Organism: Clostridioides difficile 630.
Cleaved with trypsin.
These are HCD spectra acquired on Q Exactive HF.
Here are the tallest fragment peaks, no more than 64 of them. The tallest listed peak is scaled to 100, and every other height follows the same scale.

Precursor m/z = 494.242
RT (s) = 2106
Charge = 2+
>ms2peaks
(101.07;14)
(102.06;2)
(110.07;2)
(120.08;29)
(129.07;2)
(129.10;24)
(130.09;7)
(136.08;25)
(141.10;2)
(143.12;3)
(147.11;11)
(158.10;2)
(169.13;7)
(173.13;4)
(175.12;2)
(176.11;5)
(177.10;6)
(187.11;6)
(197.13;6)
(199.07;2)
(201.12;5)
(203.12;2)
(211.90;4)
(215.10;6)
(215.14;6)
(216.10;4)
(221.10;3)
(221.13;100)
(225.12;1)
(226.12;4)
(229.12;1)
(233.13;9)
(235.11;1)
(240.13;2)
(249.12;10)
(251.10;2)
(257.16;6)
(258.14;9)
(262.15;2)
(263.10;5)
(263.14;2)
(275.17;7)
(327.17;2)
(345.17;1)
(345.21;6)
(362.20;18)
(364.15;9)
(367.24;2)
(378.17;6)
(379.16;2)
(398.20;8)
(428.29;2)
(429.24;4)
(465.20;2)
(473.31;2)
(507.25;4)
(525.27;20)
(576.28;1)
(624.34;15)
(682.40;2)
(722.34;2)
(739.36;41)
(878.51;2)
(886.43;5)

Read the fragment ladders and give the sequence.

The neutral mass of the precursor (m/z 494.242, 2+) is 986.469 Da.

Take water plus a proton (19.018) as the start and read the y series from the C-terminus:
y1 147.11: +128.09 = K
y2 275.17: +128.06 = Q
y3 362.20: +87.03 = S
y4 525.27: +163.07 = Y
y5 624.34: +99.07 = V
y6 739.36: +115.02 = D
y7 886.43: +147.07 = F
Mass difference, last y ion to MH+: 101.05 = T

Start at 1.007 (a proton) and follow the b series from the N-terminus:
b2 249.12: +248.11 = perhaps F + T (order unknown)
b3 364.15: +115.03 = D

Matched peptide: TFDVYSQK. Calculated mass: 986.471 Da.

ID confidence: 99%
Fragment annotation: 221.13 -> a2; 739.36 -> y6; 120.08 -> Imm-F; 136.08 -> Imm-Y; 129.10 -> y1-H2O; 525.27 -> y4; 362.20 -> y3; 624.34 -> y5; 101.07 -> Imm-Q; 147.11 -> y1; 249.12 -> b2; 258.14 -> y2-NH3; 364.15 -> b3; 275.17 -> y2; 130.09 -> y1-NH3; 257.16 -> y2-H2O; 187.11 -> int DV-CO; 378.17 -> int DVY; 215.10 -> int DV; 886.43 -> y7; 263.10 -> int FD; 216.10 -> int SQ; 507.25 -> y4-H2O; 379.16 -> int YSQ; 465.20 -> int DVYS; 722.34 -> y6-NH3; 251.10 -> int YS; 263.14 -> y4²⁺; 235.11 -> int FD-CO